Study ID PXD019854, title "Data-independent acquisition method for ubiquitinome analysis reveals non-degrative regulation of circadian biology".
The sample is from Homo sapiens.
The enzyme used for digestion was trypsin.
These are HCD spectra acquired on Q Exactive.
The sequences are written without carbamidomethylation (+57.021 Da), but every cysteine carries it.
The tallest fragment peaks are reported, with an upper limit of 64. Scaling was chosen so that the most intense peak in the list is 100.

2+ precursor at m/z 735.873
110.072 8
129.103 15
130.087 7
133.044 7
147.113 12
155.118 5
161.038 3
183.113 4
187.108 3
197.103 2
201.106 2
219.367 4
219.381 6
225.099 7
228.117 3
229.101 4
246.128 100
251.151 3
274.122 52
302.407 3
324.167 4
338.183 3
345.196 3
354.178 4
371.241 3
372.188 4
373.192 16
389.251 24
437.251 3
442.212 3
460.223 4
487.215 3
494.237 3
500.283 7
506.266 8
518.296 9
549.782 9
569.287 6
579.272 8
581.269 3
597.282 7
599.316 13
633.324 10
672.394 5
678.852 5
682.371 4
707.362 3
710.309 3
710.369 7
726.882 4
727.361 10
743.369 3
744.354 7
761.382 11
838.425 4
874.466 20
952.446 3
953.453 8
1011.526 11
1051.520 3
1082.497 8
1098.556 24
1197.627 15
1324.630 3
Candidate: CIVSHLQDEK(gg)K (prob. 99%)
Chemical formula: C61H103N19O21S
Theoretical neutral mass: 1469.7297 Da
Share of listed intensity explained: 88%
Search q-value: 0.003
Protein: Laminin subunit beta-2 (LAMB2, P55268)
Taxon: Homo sapiens
Observed mass: 1469.731 Da
Specificity: one end was not made by the enzyme
Order not fixed by the main ion series: C1-I2
Peaks accounted for:
110.072 8 Imm-H
129.103 15 y1-H2O
130.087 7 y1-NH3
133.044 7 a1
147.113 12 y1
155.118 5 ?
161.038 3 ?
183.113 4 ?
187.108 3 internal VS
197.103 2 internal SH-CO
201.106 2 ?
219.367 4 ?
219.381 6 ?
225.099 7 internal SH
228.117 3 ?
229.101 4 ?
246.128 100 a2
251.151 3 internal HL
274.122 52 b2
302.407 3 ?
324.167 4 internal VSH
338.183 3 internal SHL
345.196 3 a3
354.178 4 ?
371.241 3 y2-H2O
372.188 4 y5-H2O++
373.192 16 b3
389.251 24 y2
437.251 3 internal IVSH
442.212 3 b4-H2O
460.223 4 b4
487.215 3 internal DEK(gg)
494.237 3 internal HLQD
500.283 7 y3-H2O
506.266 8 y7++
518.296 9 y3
549.782 9 y8++
569.287 6 a5
579.272 8 b5-H2O
581.269 3 ?
597.282 7 b5
599.316 13 y9++
633.324 10 y4
672.394 5 ?
678.852 5 ?
682.371 4 a6
707.362 3 ?
710.309 3 ?
710.369 7 b6
726.882 4 ?
727.361 10 precursor-NH3++
743.369 3 y5-H2O
744.354 7 y5-NH3
761.382 11 y5
838.425 4 b7
874.466 20 y6
952.446 3 ?
953.453 8 b8
1011.526 11 y7
1051.520 3 ?
1082.497 8 b9
1098.556 24 y8
1197.627 15 y9
1324.630 3 b10